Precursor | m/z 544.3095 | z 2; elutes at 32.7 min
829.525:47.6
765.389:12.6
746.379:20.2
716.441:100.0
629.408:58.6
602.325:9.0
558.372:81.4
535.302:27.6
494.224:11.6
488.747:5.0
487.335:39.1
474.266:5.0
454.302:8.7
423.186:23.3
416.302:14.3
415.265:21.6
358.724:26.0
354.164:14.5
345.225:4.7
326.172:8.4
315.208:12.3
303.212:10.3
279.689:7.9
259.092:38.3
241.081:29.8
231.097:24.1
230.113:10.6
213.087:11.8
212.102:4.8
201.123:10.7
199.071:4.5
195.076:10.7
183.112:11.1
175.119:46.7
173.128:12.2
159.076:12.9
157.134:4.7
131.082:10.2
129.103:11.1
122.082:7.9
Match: EELSAAAIKR, probability 99%
Mods: none
Monoisotopic mass: 1086.6033 Da
Error: +1.0 ppm
Organism: Homo sapiens
Measured neutral mass: 1086.604 Da
Residues the ladder does not order: none
Annotation:
m/z 131.082: internal-SA-28
m/z 159.076: internal-SA
m/z 173.128: internal-LS-28
m/z 175.119: y1
m/z 183.112: internal-LS-18
m/z 201.123: internal-LS
m/z 212.102: internal-SAA-18
m/z 230.113: internal-SAA
m/z 231.097: a2
m/z 241.081: b2-18
m/z 259.092: b2
m/z 279.689: y5^2
m/z 303.212: y2
m/z 315.208: y6^2
m/z 354.164: b3-18
m/z 358.724: y7^2
m/z 415.265: y8^2
m/z 416.302: y3
m/z 487.335: y4
m/z 535.302: prec-18^2
m/z 558.372: y5
m/z 629.408: y6
m/z 716.441: y7
m/z 829.525: y8

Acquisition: The sample was sourced from Homo sapiens. Fragment ions were generated by HCD.